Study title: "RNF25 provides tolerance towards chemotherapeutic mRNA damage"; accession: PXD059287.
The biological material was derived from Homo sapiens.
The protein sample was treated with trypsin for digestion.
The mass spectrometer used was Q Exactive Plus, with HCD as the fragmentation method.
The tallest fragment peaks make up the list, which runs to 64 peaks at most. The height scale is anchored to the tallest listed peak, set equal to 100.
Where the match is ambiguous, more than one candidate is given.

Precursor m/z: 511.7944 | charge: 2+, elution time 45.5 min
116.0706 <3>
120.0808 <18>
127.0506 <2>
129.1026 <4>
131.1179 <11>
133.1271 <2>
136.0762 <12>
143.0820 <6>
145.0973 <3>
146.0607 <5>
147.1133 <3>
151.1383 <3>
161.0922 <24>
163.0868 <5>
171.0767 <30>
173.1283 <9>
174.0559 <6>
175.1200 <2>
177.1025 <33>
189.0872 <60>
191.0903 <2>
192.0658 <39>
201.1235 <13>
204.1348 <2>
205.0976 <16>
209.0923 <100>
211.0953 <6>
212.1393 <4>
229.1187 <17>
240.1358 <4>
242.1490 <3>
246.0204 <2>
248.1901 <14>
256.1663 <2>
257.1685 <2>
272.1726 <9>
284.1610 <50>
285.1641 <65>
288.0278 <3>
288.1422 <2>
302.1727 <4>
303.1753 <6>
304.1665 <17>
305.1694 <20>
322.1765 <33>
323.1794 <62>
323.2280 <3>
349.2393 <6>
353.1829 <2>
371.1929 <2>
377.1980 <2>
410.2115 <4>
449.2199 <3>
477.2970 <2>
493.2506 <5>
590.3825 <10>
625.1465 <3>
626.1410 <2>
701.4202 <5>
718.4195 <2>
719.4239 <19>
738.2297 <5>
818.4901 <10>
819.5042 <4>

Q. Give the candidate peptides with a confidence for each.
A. GFVEIQTPK[+4.0251], 0.99

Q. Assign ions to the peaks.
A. 120.0808 imm. F; 133.1271 y1-H2O; 151.1383 y1; 177.1025 a2; 205.0976 b2; 248.1901 y2; 304.1665 b3; 349.2393 y3; 477.2970 y4; 590.3825 y5; 701.4202 y6-H2O; 719.4239 y6; 818.4901 y7

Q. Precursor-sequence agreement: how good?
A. We calculate m/z 511.7946, so the error is -0.3 ppm.